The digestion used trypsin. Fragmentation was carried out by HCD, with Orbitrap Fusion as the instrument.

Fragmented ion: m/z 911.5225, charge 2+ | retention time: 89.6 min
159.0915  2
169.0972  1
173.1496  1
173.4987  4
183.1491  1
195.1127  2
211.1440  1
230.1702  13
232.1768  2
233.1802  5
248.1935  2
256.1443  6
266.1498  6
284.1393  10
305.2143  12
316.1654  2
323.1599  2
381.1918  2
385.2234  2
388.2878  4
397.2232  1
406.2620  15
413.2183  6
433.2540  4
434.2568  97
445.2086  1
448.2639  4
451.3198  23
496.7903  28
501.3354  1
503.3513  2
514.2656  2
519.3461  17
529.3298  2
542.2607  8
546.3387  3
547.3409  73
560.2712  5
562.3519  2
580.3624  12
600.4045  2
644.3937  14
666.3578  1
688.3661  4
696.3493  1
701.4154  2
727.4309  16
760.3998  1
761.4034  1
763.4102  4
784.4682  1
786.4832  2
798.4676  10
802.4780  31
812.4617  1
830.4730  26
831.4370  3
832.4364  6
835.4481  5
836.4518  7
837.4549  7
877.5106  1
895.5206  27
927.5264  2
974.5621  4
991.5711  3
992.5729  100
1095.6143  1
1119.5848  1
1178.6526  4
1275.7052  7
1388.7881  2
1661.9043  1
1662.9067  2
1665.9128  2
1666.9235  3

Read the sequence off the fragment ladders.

The precursor ion at m/z 911.5225 carries charge 2+, so its neutral mass is 1821.030 Da.

y ladder as read from the C-terminus, with water plus a proton (19.018) as the base:
y1 451.3198: +432.3020 = K(+304.21)
y2 580.3624: +129.0426 = E
y3 727.4309: +147.0685 = F
y4 798.4676: +71.0367 = A
y5 895.5206: +97.0530 = P
y6 992.5729: +97.0523 = P
y7 1178.6526: +186.0797 = W
y8 1275.7052: +97.0526 = P
y9 1388.7881: +113.0829 = L/I
Interval from the last y ion to the full peptide (MH+): 433.25 = E with the terminal +304.21

The b series goes from the N-terminus, and its starting value is a proton (1.007):
b1 434.2568: +433.2495 = E with the terminal +304.21
b2 547.3409: +113.0841 = L/I
b3 644.3937: +97.0528 = P
b4 830.4730: +186.0793 = W
b5 927.5264: +97.0534 = P
b7 1095.6143: +168.0879 = perhaps A + P (order unknown)
(MH+ - H2O) less the final b ion: 708.41 = unidentified residues

The assignment is (tmtpro)-ELPWPPAFEK(tmtpro), and calculation gives its mass as 1821.032 Da. Note that the steps do not separate L from I.

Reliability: high
Explained peaks:
159.0915  imm(W)
169.0972  int. PA
183.1491  int. LP-CO
195.1127  int. PP
211.1440  int. LP
256.1443  int. PW-CO
266.1498  int. PPA
284.1393  int. PW
305.2143  cleaved tag
316.1654  int. PAF
381.1918  int. PWP
397.2232  int. LPW
406.2620  a1
413.2183  int. PPAF
434.2568  b1
445.2086  int. PAFE
448.2639  y5(2+)
451.3198  y1
496.7903  y6(2+)
519.3461  a2
529.3298  b2-H2O
542.2607  int. PPAFE
547.3409  b2
562.3519  y2-H2O
580.3624  y2
644.3937  b3
696.3493  int. PWPPAF
727.4309  y3
798.4676  y4
802.4780  a4
812.4617  b4-H2O
830.4730  b4
877.5106  y5-H2O
895.5206  y5
927.5264  b5
974.5621  y6-H2O
992.5729  y6
1095.6143  b7
1178.6526  y7
1275.7052  y8
1388.7881  y9